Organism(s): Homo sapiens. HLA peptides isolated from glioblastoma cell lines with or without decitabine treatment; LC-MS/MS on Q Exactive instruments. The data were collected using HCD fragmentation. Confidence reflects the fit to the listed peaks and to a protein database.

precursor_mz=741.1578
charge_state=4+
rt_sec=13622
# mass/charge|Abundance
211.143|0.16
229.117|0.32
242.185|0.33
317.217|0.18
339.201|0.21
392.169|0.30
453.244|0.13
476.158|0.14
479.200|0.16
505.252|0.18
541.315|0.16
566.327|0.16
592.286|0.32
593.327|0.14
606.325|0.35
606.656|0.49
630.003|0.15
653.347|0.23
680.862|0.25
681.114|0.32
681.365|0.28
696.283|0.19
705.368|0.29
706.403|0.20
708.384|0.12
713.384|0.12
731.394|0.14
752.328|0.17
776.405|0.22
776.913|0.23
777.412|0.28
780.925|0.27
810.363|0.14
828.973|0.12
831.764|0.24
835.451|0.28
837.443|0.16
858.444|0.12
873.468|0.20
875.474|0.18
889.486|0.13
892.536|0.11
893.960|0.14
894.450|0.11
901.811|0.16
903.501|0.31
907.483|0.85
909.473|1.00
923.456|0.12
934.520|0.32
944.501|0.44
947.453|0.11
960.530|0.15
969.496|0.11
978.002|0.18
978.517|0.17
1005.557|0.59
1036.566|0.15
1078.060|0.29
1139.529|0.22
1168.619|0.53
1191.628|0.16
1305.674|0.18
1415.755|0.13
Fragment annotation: [(317.217, "y3 +GLK"), (593.327, "y5 +FE"), (835.451, "y7 +EL"), (934.520, "y8 +V"), (1005.557, "y9 +A"), (1168.619, "y10 +Y"), (1305.674, "y11 +H"), (653.347, "y11++"), (909.473, "y17++"), (606.656, "y17+++"), (978.002, "y18++ +H"), (1078.060, "y20++ +SL"), (1191.628, "y22++ +NL"), (837.443, "y23+++ +Q"), (907.483, "y25+++ +PL"), (680.862, "y25++++"), (242.185, "b2 +IK"), (828.973, "b16++"), (969.496, "y18-NH3++"), (1415.755, "y26-H2O++"), (339.201, "b6-NH3++"), (211.143, "internal-PL"), (229.117, "internal-VE"), (453.244, "internal-PLQN"), (566.327, "internal-PLQNL"), (681.114, "y25++++ iso1"), (681.365, "y25++++ iso2")]
Peptide: IKPLQNLSLHPGSSALHYAVELFEGLK
Est. probability: 99%
Not ruled out: n/a
PTMs: none | Chemical formula: C137H217N35O38 | Calculated mass: 2960.6124 Da | Intensity explained: 53% | From protein: Branched-chain-amino-acid aminotransferase, cytosolic (BCAT1, P54687) | Residues: 73-99 | Protein's organism: Homo sapiens | Observed mass: 2960.602 Da | Residues the ladder does not order: I1-K2, P3-L4, N6-L7, S8-L9, P11-L16, E21-L22, F23-E24, G25-K27